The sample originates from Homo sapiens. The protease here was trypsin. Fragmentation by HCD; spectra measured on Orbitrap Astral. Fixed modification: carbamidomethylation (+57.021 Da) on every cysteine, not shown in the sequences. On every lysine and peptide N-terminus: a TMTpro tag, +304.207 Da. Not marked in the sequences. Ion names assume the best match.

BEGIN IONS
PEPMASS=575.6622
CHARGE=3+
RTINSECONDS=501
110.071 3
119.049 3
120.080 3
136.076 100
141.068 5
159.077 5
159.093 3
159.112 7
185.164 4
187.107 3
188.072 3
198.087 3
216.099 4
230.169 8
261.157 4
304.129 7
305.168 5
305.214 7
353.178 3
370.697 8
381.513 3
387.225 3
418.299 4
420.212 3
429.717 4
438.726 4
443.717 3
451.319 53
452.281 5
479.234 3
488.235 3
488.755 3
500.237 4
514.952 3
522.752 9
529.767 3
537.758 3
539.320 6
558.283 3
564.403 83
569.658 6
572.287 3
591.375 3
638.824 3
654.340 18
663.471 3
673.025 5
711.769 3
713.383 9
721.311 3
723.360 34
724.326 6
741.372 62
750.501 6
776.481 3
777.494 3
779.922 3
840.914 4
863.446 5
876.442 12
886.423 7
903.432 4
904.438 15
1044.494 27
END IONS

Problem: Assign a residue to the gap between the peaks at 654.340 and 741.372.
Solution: Observed 87.032, residue mass 87.032, matched to serine (S).

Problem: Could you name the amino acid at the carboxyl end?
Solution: K (lysine).

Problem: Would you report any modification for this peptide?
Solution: Negative.

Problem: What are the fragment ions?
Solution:
120.080 immonium F
136.076 immonium Y
159.077 int AS
159.112 int SV-CO
187.107 int SV
305.214 tag ion
451.319 y1+
452.281 b1+
564.403 y2+
569.658 precursor-H2O+++
654.340 b3+
663.471 y3+
713.383 a4+
723.360 b4-H2O+
741.372 b4+
750.501 y4+
876.442 a5+
886.423 b5-H2O+
904.438 b5+
1044.494 b7-H2O+

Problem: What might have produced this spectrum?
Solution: FSDSYASVIK
Confidence: firm, 99%